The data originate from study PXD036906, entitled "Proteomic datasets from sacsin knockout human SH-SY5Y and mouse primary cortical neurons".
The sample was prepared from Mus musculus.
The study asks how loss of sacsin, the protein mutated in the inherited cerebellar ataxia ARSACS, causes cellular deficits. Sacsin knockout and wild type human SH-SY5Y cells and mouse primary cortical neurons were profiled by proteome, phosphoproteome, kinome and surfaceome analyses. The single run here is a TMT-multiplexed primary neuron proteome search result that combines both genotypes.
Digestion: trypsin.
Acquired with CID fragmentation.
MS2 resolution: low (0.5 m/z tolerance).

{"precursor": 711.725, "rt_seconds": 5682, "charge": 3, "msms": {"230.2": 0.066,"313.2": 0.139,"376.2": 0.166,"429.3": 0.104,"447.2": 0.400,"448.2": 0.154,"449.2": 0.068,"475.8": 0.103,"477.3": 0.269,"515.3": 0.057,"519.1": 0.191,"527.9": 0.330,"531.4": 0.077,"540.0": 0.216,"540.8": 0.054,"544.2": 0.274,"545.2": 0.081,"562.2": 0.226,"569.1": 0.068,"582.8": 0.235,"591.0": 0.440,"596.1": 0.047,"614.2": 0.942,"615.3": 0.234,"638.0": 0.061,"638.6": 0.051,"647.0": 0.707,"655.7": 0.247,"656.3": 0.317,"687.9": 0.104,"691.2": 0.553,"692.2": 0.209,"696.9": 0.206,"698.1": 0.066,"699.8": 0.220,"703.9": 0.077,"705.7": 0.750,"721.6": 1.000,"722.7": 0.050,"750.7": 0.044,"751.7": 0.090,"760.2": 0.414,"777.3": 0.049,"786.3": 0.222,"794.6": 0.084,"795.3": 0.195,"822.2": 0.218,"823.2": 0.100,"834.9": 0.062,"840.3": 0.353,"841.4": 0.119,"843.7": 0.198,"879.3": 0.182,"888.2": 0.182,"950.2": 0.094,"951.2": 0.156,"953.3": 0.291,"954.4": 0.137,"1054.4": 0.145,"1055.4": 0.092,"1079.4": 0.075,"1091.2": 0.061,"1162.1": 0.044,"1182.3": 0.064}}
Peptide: unidentified
Neutral mass: 2132.153 Da